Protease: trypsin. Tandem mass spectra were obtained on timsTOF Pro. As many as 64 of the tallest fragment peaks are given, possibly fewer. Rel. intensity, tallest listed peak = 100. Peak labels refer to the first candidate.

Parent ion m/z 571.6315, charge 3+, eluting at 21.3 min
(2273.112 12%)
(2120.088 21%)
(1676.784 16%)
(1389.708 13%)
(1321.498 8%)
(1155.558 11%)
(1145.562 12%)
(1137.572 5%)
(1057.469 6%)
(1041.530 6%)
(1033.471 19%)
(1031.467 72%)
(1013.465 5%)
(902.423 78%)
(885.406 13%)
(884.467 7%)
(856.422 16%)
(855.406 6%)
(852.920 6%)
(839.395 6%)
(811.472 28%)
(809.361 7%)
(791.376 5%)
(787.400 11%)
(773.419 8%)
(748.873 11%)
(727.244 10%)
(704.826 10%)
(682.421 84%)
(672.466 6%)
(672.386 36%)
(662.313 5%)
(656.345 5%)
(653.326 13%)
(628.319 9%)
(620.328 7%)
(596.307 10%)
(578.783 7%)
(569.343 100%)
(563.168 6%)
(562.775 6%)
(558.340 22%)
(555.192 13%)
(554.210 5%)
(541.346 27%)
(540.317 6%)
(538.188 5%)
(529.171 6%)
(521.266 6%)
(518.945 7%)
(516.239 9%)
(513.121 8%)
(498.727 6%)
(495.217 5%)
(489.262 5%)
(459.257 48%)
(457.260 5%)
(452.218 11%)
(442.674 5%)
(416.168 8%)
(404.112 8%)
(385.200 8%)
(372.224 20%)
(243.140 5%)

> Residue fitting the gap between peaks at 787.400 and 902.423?
gap=115.023; residue=asparagine (N) with deamidation; residue mass=115.027

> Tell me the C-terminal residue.
K, that is, lysine.

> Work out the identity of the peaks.
m/z 569.343: b_5
m/z 682.421: b_6
m/z 902.423: y_8
m/z 1031.467: y_9
m/z 459.257: y_4
m/z 811.472: b_7
m/z 541.346: a_5
m/z 372.224: y_3
m/z 885.406: y_8-NH3
m/z 787.400: y_7
m/z 1155.558: b_10
m/z 516.239: y_9(2+)
m/z 385.200: y_7-H2O(2+)
m/z 1041.530: b_9
m/z 521.266: b_9(2+)
m/z 540.317: y_5-H2O
m/z 1137.572: b_10-H2O
m/z 1013.465: y_9-H2O

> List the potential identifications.
RLEGLLEN(+0.98)DNVSPQK 98%

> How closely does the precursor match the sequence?
The theoretical m/z is 571.6320, which gives an error of -0.8 ppm.

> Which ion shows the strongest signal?
The peak at m/z 569.343 is b_5: the first 5 residues (RLEGL), charge 1+.

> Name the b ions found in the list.
b5, b6, b7, b9 and b10.